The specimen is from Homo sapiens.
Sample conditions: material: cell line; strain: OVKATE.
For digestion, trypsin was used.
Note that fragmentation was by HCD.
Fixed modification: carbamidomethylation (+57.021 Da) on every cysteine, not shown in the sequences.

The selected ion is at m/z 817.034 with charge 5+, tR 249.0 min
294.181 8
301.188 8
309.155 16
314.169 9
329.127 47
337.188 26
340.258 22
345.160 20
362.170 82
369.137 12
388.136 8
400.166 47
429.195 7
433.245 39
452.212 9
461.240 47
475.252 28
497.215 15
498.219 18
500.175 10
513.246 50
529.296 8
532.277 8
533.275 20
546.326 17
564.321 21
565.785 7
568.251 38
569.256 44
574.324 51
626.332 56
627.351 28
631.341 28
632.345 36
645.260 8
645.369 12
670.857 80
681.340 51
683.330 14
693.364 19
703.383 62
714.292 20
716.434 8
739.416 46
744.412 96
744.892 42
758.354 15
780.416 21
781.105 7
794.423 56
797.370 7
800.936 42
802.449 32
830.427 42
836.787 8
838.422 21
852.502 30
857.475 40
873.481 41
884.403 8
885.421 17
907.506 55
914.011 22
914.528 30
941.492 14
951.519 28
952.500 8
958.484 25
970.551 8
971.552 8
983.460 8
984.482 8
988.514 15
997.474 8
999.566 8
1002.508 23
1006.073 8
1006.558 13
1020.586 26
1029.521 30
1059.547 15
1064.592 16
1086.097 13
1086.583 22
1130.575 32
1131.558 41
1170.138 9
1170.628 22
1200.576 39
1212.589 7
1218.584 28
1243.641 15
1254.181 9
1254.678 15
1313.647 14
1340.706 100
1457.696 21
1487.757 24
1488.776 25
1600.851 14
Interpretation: FVDVLGLEEESLGSVPAPACALLLLFPLTAQHENFRK
How sure: firm
Also possible: none found
Modifications: only the fixed ones | Molecular formula: C187H294N46O54S | Calculated monoisotopic mass: 4080.1394 Da | Intensity explained: 55% | Protein's organism: Homo sapiens | Residues the ladder does not order: F1-D3, L7-E8, L12-V15, P16-A17, P18-A19, N34-K37
Peak assignments:
314.169: internal VDV
329.127: internal PAC
337.188: internal PAPA
340.258: internal LLL
345.160: internal CAL
362.170: b3
388.136: internal EEE
400.166: internal APAC
429.195: internal GLEE
433.245: a4
461.240: b4
497.215: internal PAPAC
513.246: internal PACAL
546.326: a5
564.321: y4
565.785: y9(2+)
568.251: internal PAPACA
574.324: b5
626.332: internal PACALL
631.341: b6
670.857: y11(2+)
693.364: y5
780.416: y20(3+)
800.936: y13(2+)
830.427: y6
857.475: y14(2+)
873.481: b8
914.011: y15(2+)
958.484: y7
970.551: y16(2+)
1002.508: b9
1006.073: y17(2+)
1029.521: y8
1086.097: y18(2+)
1130.575: y9
1131.558: b10
1170.138: y20(2+)
1200.576: b11-18
1218.584: b11
1243.641: y10
1254.181: y22(2+)
1254.678: y22(2+) isotope
1313.647: b12-18
1340.706: y11
1457.696: b14-18
1487.757: y12
1600.851: y13